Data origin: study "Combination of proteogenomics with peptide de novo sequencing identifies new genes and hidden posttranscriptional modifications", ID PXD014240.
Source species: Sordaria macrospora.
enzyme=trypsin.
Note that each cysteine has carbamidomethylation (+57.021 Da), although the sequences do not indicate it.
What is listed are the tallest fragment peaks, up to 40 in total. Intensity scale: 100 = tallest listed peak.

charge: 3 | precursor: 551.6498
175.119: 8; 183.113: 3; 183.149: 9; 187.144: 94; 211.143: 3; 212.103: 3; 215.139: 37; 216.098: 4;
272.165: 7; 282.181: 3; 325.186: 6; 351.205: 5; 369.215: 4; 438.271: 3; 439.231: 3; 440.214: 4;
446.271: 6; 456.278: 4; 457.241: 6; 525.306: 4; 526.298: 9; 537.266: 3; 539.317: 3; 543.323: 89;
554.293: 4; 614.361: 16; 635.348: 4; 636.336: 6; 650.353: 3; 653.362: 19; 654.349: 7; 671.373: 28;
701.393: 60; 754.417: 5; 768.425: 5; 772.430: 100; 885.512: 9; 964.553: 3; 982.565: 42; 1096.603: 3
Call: TILGATNPLASAPGTIR 99%
Mods: none; Elemental formula: C72H125N21O23; Theoretical neutral mass: 1651.9257 Da; Matched intensity: 93%; Cleavages seen: 11 of 16; Order taken from the database: T1-I2, L3-A5, G14-I16
Fragment ions:
ion	m/z
y1	175.12
y4	446.27
y5	543.32
y5^2	272.17
y6	614.36
y7	701.39
y8	772.43
y9	885.51
y10	982.57
y11	1096.60
b2	215.14
b5	456.28
b7	671.37
b8	768.43
y5-17	526.30
y8-18	754.42
y10-18	964.55
b5-18	438.27
b6-18	539.32
b7-18	653.36
b7-17	654.35
a2	187.14
internal-PL-28	183.15
internal-PL	211.14
internal-NP	212.10
internal-TN	216.10
internal-PLA	282.18
internal-NPL	325.19
internal-PLAS	369.22